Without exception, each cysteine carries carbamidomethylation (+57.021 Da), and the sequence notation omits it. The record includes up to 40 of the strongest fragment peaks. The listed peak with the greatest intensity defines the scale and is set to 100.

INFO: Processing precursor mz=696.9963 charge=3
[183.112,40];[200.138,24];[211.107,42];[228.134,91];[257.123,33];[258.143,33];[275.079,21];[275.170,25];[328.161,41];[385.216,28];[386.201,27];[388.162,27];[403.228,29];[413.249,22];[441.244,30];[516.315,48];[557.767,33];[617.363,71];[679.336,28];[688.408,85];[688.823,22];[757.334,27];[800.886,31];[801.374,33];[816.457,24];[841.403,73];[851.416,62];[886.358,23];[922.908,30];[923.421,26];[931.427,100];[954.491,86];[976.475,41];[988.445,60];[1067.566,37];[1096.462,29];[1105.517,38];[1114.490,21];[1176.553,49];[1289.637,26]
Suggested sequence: LNCTSSHLAECQATLQQK
How sure: high
PTMs: only the fixed ones; Error: -2.8 ppm; Backbone bonds with an ion: 14 of 17; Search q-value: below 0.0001; Observed mass: 2087.967 Da
Peak identities:
mz,ion
200.138,a2
211.107,b2-17
228.134,b2
257.123,int(QQ)
258.143,y2-17
275.079,int(NC)
275.170,y2
385.216,y3-18
386.201,y3-17
388.162,b3
403.228,y3
516.315,y4
617.363,y5
688.408,y6
800.886,y14^2
816.457,y7
851.416,y15^2
922.908,y16-17^2
931.427,y16^2
976.475,y8
988.445,y17^2
1096.462,b10-17
1105.517,y9
1176.553,y10
1289.637,y11

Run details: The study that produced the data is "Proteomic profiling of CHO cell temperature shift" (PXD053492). Organism of origin: Cricetulus griseus. Sample conditions: strain: CHO-K1 (monoclonal antibody producing); material: cells; medium: SFM-II; treatment: 37 °C (no shift). The proteins were cleaved with trypsin. The peptide ions were fragmented by HCD; the mass spectrometer was Orbitrap Eclipse.